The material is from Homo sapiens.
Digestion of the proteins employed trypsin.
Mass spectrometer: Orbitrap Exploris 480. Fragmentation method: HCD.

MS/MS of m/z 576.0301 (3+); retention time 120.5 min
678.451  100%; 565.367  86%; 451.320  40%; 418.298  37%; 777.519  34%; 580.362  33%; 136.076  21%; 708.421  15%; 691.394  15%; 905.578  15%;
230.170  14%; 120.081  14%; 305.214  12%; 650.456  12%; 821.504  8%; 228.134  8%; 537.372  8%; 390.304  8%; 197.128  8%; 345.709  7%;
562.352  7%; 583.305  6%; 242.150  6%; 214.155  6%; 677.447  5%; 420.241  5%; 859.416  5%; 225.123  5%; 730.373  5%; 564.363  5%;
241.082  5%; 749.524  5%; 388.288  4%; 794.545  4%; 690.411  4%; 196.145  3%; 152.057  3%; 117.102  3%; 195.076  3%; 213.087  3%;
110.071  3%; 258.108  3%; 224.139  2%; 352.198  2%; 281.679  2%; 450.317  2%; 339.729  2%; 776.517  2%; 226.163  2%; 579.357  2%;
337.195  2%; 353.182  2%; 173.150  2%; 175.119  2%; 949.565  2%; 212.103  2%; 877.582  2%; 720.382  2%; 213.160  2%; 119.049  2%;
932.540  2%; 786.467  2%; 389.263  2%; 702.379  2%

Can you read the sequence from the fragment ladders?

Converting the precursor at m/z 576.0301 (3+) to neutral mass gives 1725.068 Da.

The y ladder begins at 19.018 (water plus a proton) and is read from the C-terminus:
y1 451.320: +432.302 = K(+304.21)
y2 580.362: +129.042 = E
y3 708.421: +128.059 = Q
y4 821.504: +113.083 = L/I
y5 949.565: +128.061 = Q
Remaining mass between the last y ion and MH+: 776.51 = a gap of unknown composition

b ladder, read from the N-terminal end, beginning with a proton (1.007):
b1 418.298: +417.291 = L/I with the terminal +304.21
b2 565.367: +147.069 = F
b3 678.451: +113.084 = L/I
b4 777.519: +99.068 = V
b5 905.578: +128.059 = Q

Spectrum assigned to [TMTpro]-LFLVQLQEK[TMTpro] (calc. 1725.069 Da). The steps do not tell L from I, so the letters chosen there are not shown by the ladders.

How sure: 0.99
Fragment annotation: 120.081 = imm F, 213.160 = internal LV, 214.155 = internal QL-CO, 226.163 = y1++, 228.134 = internal VQ, 242.150 = internal QL, 258.108 = internal QE, 281.679 = y2-H2O++, 305.214 = cleaved tag, 345.709 = y3-H2O++, 390.304 = a1, 418.298 = b1, 451.320 = y1, 537.372 = a2, 562.352 = y2-H2O, 565.367 = b2, 580.362 = y2, 650.456 = a3, 678.451 = b3, 690.411 = y3-H2O, 691.394 = y3-NH3, 708.421 = y3, 749.524 = a4, 777.519 = b4, 821.504 = y4, 877.582 = a5, 905.578 = b5, 932.540 = y5-NH3, 949.565 = y5